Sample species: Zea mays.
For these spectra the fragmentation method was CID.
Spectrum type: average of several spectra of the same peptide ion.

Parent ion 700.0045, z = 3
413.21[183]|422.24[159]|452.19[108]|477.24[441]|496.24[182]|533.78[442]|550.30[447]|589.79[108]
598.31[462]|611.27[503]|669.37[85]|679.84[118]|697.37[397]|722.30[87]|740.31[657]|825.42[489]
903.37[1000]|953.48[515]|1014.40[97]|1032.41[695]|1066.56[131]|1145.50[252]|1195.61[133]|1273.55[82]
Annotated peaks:
496.24: y4
611.27: y5 +D
740.31: y6 +E
903.37: y7 +Y
452.19: y7++
1032.41: y8 +E
1145.50: y9 +L
1273.55: y10 +Q
422.24: b4
550.30: b5 +Q
697.37: b6 +F
825.42: b7 +Q
413.21: b7++
953.48: b8 +Q
477.24: b8++
1066.56: b9 +L
533.78: b9++
1195.61: b10 +E
598.31: b10++
679.84: b11++ +Y
722.30: y6-H2O
1014.40: y8-H2O
589.79: b10-NH3++
669.37: a6
Ranked matches: {"RPPAQFQQLEYEDSYAR": "firm, 99%"}
Mods: none
Calculated mass: 2096.9916 Da
Intensity explained: 100%
Cleavages seen: 10 of 16
Residues whose order the peaks leave open: R1-A4, S14-R17